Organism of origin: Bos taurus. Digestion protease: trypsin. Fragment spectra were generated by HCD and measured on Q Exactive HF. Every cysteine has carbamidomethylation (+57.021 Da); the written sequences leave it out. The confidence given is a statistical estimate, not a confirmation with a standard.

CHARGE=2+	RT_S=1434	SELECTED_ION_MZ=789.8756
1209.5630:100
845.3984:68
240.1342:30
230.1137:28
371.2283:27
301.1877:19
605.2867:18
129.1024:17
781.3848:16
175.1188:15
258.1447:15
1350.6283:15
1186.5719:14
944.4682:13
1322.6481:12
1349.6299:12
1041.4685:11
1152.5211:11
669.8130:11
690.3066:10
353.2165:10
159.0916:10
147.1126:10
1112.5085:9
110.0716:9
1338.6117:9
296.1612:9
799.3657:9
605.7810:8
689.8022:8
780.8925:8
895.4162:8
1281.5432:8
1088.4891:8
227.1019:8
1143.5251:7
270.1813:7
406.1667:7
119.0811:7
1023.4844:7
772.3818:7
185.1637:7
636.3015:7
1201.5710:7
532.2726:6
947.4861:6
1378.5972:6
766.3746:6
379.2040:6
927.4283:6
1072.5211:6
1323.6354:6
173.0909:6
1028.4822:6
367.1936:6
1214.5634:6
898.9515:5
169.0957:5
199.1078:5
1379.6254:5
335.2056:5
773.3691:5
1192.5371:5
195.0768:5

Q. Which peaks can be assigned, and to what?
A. [(175.1188, "y1"), (532.2726, "y4"), (845.3984, "y7"), (944.4682, "y8"), (1072.5211, "y9"), (1186.5719, "y10"), (1349.6299, "y11"), (230.1137, "b2"), (1350.6283, "y11+i")]

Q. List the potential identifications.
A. TQYNQVPSEDLER [0.99]
Probably mixed in: EKLPANQYTWSSR, charge 2, m/z 790.40; its peaks: b2 258.1447, b3 371.2283, y7 927.4283, y8 1041.4685, y9 1112.5085, y10 1209.5630, y11 1322.6481